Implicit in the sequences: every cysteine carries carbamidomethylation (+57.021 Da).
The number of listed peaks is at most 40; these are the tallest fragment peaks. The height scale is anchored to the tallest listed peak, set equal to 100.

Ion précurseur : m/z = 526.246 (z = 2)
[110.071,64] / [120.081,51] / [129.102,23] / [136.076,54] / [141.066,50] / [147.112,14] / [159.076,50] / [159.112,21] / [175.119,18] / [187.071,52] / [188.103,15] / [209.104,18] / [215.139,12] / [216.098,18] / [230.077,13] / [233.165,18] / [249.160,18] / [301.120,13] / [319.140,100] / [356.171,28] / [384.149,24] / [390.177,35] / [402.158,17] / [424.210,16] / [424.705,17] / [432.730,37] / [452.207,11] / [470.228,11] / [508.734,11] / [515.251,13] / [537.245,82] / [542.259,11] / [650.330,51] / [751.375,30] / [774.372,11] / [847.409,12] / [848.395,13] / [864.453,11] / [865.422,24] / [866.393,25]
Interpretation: ADNTIFAHY, probability 99%
Chemical formula: C48H66N12O15; Theoretical neutral mass: 1050.4771 Da; Bond coverage: 6 of 8; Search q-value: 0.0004; Observed mass: 1050.477 Da; Peptide ends: one end was not made by the enzyme
Fragment annotation:
319.14: y2
390.18: y3
537.25: y4
650.33: y5
751.38: y6
865.42: y7
187.07: b2
402.16: b4
515.25: b5
847.41: y7-H2O
848.40: y7-NH3
424.21: y7-H2O^2
424.71: y7-NH3^2
384.15: b4-H2O
159.08: a2
188.10: internal NT-CO
209.10: internal AH
215.14: internal TI
216.10: internal NT
230.08: internal DN
356.17: internal FAH
110.07: immonium H
120.08: immonium F
136.08: immonium Y

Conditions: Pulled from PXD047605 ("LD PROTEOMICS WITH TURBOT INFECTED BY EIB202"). The sample originates from Scophthalmus maximus. Conditions of this sample: material: liver lipid droplets; time: 48 hours post-injection; treatment: PBS injection (control). Proteolytic enzyme: trypsin. Mass spectrometer Q Exactive HF, fragmentation HCD.